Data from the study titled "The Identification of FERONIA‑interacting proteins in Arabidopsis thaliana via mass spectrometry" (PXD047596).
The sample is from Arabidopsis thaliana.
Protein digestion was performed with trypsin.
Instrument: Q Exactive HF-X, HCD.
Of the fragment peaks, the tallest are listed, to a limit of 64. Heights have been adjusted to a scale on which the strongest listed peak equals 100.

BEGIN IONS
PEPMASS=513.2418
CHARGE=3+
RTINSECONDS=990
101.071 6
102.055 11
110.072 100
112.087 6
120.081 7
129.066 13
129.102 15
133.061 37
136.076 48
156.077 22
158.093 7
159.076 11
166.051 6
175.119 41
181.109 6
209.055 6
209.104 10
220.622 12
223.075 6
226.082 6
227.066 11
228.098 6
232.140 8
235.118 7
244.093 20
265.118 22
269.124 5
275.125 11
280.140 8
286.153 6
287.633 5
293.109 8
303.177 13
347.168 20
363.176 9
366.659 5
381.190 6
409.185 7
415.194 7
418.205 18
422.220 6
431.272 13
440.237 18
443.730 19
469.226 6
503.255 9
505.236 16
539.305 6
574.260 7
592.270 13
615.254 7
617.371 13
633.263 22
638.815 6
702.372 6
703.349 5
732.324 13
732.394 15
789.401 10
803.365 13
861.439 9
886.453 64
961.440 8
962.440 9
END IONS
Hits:
  DQEAAHPSYVHGAR - 99%
Mods: none
Formula: C65H96N22O22
Calculated monoisotopic mass: 1536.7070 Da
Error: -2.2 ppm
Share of listed intensity explained: 53%
Cleavages seen: 8 of 13
Order not fixed by the main ion series: D1-Q2, E3-H6, G12-A13
Assigned peaks:
m/z 101.071: Q immonium
m/z 102.055: E immonium
m/z 110.072: H immonium
m/z 112.087: R-NH3 immonium
m/z 129.066: int. GA
m/z 136.076: Y immonium
m/z 158.093: y1-NH3
m/z 175.119: y1
m/z 181.109: int. AH-CO
m/z 209.104: int. AH
m/z 220.622: y4^2+
m/z 226.082: b2-H2O
m/z 227.066: b2-NH3
m/z 235.118: int. HP
m/z 244.093: b2
m/z 280.140: int. AAH
m/z 286.153: y3-NH3
m/z 303.177: y3
m/z 409.185: int. EAAH
m/z 440.237: y4
m/z 443.730: y8^2+
m/z 503.255: y9-H2O^2+
m/z 539.305: y5
m/z 638.815: y12-H2O^2+
m/z 702.372: y6
m/z 789.401: y7
m/z 886.453: y8